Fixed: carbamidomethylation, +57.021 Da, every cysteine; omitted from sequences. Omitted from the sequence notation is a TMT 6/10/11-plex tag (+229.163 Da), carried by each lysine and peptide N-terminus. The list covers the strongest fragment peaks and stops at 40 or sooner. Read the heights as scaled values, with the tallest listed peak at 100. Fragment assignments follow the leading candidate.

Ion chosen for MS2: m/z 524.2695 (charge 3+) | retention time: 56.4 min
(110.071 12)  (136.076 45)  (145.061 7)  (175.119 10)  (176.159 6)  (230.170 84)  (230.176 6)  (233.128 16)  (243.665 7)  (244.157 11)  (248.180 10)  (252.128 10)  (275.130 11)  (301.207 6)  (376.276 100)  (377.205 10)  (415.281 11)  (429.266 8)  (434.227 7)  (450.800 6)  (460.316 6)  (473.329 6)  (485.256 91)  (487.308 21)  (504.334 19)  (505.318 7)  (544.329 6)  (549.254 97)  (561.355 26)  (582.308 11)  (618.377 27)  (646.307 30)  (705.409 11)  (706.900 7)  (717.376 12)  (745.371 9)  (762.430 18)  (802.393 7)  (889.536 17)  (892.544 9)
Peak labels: 136.076 [imm(Y)], 145.061 [internal-GS], 230.170 [tag ion], 244.157 [y2-NH3 2+], 376.276 [y1], 377.205 [b1], 434.227 [b2], 485.256 [b3-CH4SO], 487.308 [y2-NH3], 504.334 [y2], 544.329 [y3-NH3], 549.254 [b3], 561.355 [y3], 582.308 [b4-CH4SO], 618.377 [y4], 646.307 [b4], 705.409 [y5], 745.371 [b5-CH4SO], 762.430 [y6], 802.393 [b6-CH4SO]
Call: M[Oxidation]GDPYGSGGQK (prob. 0.99)
Calculated monoisotopic mass: 1569.7863 Da; Precursor error: +0.2 ppm; Bonds covered: 10 of 10; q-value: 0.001; Neutral mass: 1569.787 Da; Peptide ends: one end was not made by the enzyme; Stretches of unproven order: none

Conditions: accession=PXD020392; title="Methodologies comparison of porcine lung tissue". The origin of the sample is Sus scrofa domesticus. Recorded for this sample: material: lung tissue; tmt mix: control and hydrogen sulfide inhalation lung samples; fraction: fraction 4. Proteolysis: trypsin. Data were collected with HCD fragmentation on Orbitrap Fusion Lumos.